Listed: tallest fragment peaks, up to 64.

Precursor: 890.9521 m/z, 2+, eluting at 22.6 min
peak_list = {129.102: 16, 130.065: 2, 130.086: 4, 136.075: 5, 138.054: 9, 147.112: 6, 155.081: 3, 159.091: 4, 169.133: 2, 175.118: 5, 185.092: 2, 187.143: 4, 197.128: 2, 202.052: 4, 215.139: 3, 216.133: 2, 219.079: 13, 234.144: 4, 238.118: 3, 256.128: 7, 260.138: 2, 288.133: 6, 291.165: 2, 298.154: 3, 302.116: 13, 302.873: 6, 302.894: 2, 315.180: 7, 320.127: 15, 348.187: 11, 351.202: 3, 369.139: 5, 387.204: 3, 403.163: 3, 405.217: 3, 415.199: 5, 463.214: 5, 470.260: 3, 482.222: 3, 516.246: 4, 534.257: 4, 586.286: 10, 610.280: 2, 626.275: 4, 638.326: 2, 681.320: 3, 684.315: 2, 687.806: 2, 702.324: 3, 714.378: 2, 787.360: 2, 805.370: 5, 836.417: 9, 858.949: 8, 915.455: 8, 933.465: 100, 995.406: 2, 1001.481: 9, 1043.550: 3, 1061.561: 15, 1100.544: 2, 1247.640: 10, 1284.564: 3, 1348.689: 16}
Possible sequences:
  AM(ox)TITWKPPLYDGGSK (99%)
Modifications: oxidation on M2; Formula: C81H125N19O24S; Calculated mass: 1779.8866 Da; Precursor mass error: +1.7 ppm; Bond coverage: 13 of 15; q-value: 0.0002; Measured neutral mass: 1779.890 Da; Order not fixed by the main ion series: A1-M2, P9-L10
Fragment annotation:
ion	m/z
y1	147.112
y2	234.144
y3	291.165
y4	348.187
y5	463.214
y6	626.275
y8	836.417
y9	933.465
y10	1061.561
y11	1247.640
y12	1348.689
b2	219.079
b3	320.127
b5	534.257
y1-H2O	129.102
y1-NH3	130.086
y2-H2O	216.133
y9-H2O	915.455
y10-H2O	1043.550
b2-CH4SO	155.081
b3-CH4SO	256.128
b3-H2O	302.116
b4-H2O	415.199
b5-CH4SO	470.260
b5-H2O	516.246
b6-H2O	702.324
precursor-CH4SO^2	858.949
internal TI-CO	187.143
internal TI-H2O	197.128
internal TI	215.139
internal TW-CO	260.138
internal TW	288.133
internal WK	315.180
internal PPLYD	586.286
imm Y	136.075
imm W	159.091

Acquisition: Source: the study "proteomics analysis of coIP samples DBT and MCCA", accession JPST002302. Sample source (organism): Mus musculus. Recorded for this sample: genotype: wild type; treatment: anti-MCCA antibody pull-down. Digestion of the proteins employed trypsin. The peptide ions were fragmented by HCD; the mass spectrometer was Q Exactive.